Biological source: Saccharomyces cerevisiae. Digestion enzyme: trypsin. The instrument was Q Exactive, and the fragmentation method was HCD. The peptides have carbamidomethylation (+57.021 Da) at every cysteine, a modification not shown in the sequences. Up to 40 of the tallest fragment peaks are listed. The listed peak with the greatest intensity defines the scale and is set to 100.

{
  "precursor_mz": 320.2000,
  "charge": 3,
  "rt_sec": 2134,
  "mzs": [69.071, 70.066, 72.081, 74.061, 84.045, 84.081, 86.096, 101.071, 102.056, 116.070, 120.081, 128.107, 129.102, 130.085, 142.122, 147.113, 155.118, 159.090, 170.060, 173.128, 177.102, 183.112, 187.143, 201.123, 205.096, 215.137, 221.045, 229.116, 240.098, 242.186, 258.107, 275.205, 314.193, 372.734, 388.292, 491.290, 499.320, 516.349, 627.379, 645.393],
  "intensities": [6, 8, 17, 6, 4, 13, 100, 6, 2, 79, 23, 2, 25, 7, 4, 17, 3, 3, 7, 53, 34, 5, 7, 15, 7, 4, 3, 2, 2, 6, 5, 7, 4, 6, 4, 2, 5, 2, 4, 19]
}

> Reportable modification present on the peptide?
None to report.

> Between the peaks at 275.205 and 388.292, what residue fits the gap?
The observed gap, 113.087, agrees with the residue mass of leucine or isoleucine (L/I), 113.084.

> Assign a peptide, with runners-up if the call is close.
ITVEQLKK
Match probability: 0.90

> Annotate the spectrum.
y1 147.113, y1²⁺ 74.061, y2 275.205, y3 388.292, y4 516.349, y5 645.393, y6²⁺ 372.734, b2 215.137, y1-H2O 129.102, y1-NH3 130.085, y4-NH3 499.320, y5-H2O 627.379, a2 187.143, imm V 72.081, imm E-H2O 84.045, imm K-NH3 84.081, imm L/I 86.096, imm Q 101.071, imm E 102.056

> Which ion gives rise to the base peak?
m/z 86.096 is due to imm L/I, that is, the immonium ion of leucine or isoleucine.

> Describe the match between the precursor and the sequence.
The calculated m/z is 320.2026, so the error is -8.0 ppm.

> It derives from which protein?
Nuclear segregation protein BFR1 (BFR1, P38934), residues 404 to 411.

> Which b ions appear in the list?
b2.